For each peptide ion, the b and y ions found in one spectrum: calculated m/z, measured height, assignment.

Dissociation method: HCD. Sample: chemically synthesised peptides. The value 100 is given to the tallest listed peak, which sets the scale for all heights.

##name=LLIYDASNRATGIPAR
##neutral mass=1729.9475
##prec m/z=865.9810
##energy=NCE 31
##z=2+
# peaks
175.119 36 [y1]; 227.175 29 [b2]; 343.209 21 [y3]; 557.310 100 [y11^2+]; 1388.753 14 [b13]; 1556.843 7 [b15]
$$$$

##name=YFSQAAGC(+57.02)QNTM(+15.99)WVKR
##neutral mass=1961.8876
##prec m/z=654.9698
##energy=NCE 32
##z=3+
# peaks
175.119 76 [y1]; 303.214 52 [y2]; 311.139 86 [b2]; 398.171 21 [b3]; 402.282 34 [y3]; 475.747 3 [y7^2+]; 539.777 7 [y8^2+]; 588.362 45 [y4]
619.792 21 [y9^2+]; 648.303 76 [y10^2+]; 683.821 79 [y11^2+]; 719.340 100 [y12^2+]; 735.397 21 [y5]; 783.369 14 [y13^2+]; 826.885 93 [y14^2+]; 836.445 21 [y6]
900.419 14 [y15^2+]; 950.488 34 [y7]; 1078.546 21 [y8]; 1238.577 14 [y9]; 1295.598 34 [y10]; 1366.635 17 [y11]; 1437.673 10 [y12]
$$$$

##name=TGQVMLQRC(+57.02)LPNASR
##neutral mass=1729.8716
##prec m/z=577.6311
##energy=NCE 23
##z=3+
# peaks
159.076 13 [b2]; 272.646 11 [y5^2+]; 287.135 35 [b3]; 386.203 17 [b4]; 447.231 2 [y4]; 457.747 2 [b8^2+]; 487.253 9 [y8^2+]; 517.244 6 [b5]
537.763 11 [b9^2+]; 544.284 63 [y5]; 551.283 20 [y9^2+]; 594.305 13 [b10^2+]; 607.825 41 [y10^2+]; 630.328 4 [b6]; 657.368 2 [y6]; 673.345 100 [y11^2+]
722.879 94 [y12^2+]; 786.909 22 [y13^2+]; 815.419 17 [y14^2+]; 817.398 4 [y7]
$$$$

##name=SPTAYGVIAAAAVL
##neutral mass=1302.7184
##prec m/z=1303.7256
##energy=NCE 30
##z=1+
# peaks
357.177 17 [b4]; 520.240 24 [b5]; 577.262 33 [b6]; 676.330 100 [b7]; 789.414 47 [b8]; 860.451 49 [b9]; 931.488 38 [b10]; 1002.525 33 [b11]
1073.563 26 [b12]
$$$$

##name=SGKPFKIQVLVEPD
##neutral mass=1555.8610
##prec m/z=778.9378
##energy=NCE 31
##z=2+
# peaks
134.045 10 [y1]; 231.098 100 [y2]; 273.156 6 [b3]; 360.140 4 [y3]; 493.295 5 [b9^2+]; 517.277 2 [b5]; 549.837 6 [b10^2+]; 599.371 3 [b11^2+]
645.372 2 [b6]; 663.893 3 [b12^2+]; 758.456 4 [b7]; 886.515 3 [b8]; 985.583 6 [b9]; 1098.667 5 [b10]; 1197.735 9 [b11]; 1284.720 2 [y11]
1326.778 14 [b12]
$$$$

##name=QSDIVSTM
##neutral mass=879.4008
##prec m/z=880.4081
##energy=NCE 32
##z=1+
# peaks
216.098 25 [b2]; 251.106 7 [y2]; 331.125 100 [b3]; 338.138 5 [y3]; 444.209 64 [b4]; 543.277 11 [b5]
$$$$

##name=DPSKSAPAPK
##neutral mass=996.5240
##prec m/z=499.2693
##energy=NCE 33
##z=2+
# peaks
147.113 10 [y1]; 213.087 8 [b2]; 244.166 65 [y2]; 300.119 7 [b3]; 315.203 3 [y3]; 342.172 2 [b7^2+]; 349.713 5 [y7^2+]; 393.229 10 [y8^2+]
412.255 15 [y4]; 428.214 4 [b4]; 441.756 100 [y9^2+]; 483.293 9 [y5]; 515.246 3 [b5]; 570.325 41 [y6]; 586.283 7 [b6]; 683.336 2 [b7]
698.420 19 [y7]; 754.373 15 [b8]; 785.452 35 [y8]
$$$$

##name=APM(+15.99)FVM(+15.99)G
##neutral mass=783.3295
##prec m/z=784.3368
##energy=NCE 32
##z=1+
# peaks
169.097 20 [b2]; 223.075 58 [y2]; 316.133 43 [b3]; 322.143 33 [y3]; 463.201 100 [b4]; 469.212 18 [y4]; 562.269 64 [b5]; 616.247 9 [y5]
709.305 12 [b6]; 713.300 25 [y6]
$$$$

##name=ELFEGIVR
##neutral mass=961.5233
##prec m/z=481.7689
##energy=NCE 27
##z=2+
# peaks
175.119 13 [y1]; 243.134 25 [b2]; 274.187 24 [y2]; 360.706 26 [y6^2+]; 387.271 8 [y3]; 390.202 3 [b3]; 417.248 2 [y7^2+]; 444.293 100 [y4]
573.336 57 [y5]; 720.404 59 [y6]; 833.488 2 [y7]
$$$$

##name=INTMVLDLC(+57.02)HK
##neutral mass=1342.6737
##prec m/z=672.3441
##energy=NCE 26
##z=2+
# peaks
147.113 7 [y1]; 228.134 48 [b2]; 284.172 11 [y2]; 329.182 48 [b3]; 442.737 4 [y7^2+]; 444.202 19 [y3]; 460.222 11 [b4]; 508.257 7 [y8^2+]
557.286 30 [y4]; 558.781 44 [y9^2+]; 559.291 33 [b5]; 615.802 44 [y10^2+]; 785.397 100 [y6]; 787.402 7 [b7]; 884.466 85 [y7]; 1015.506 48 [y8]
1116.554 70 [y9]; 1230.597 7 [y10]
$$$$

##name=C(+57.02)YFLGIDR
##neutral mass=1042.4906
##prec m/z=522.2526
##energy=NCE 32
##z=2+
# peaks
175.119 16 [y1]; 290.146 4 [y2]; 324.101 35 [b2]; 403.230 4 [y3]; 460.251 59 [y4]; 471.170 25 [b3]; 573.336 53 [y5]; 720.404 100 [y6]
883.467 11 [y7]
$$$$